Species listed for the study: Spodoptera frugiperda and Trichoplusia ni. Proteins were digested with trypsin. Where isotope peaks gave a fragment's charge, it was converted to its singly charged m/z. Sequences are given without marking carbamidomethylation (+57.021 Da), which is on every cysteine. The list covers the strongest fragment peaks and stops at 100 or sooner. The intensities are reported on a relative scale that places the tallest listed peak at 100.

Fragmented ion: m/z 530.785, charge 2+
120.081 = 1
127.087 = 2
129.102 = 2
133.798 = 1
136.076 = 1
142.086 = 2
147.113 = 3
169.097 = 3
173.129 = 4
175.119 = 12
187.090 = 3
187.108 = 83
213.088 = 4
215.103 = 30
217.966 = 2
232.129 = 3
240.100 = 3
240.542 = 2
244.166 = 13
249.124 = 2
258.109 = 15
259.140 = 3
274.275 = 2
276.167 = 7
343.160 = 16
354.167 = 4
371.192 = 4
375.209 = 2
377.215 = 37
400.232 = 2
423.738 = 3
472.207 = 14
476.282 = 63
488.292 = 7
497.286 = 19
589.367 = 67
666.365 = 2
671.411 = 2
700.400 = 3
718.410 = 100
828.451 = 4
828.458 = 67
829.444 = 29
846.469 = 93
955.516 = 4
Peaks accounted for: {"y1": 175.119, "a2": 187.108, "b2": 215.103, "int QE-18": 240.100, "int QE": 258.109, "y2-17": 259.140, "y2": 276.167, "b3": 343.160, "int QEI": 371.192, "y3": 377.215, "y7(2+)": 423.738, "b4": 472.207, "y4": 476.282, "y5": 589.367, "y6-18": 700.400, "y6": 718.410, "y7-18": 828.458, "y7-17": 829.444, "y7": 846.469}
Top candidate: DVQEIVTTR, probability 0.99
Formula: C44H77N13O17; Monoisotopic mass: 1059.5560 Da; Explained intensity: 87%; Bond coverage: 7 of 8; From protein: Ankyrin repeat, SAM and basic leucine zipper domain-containing protein 1 (LOC113508366, A0A7E5X3Z6); Observed mass: 1059.555 Da; Residues whose order the peaks leave open: D1-V2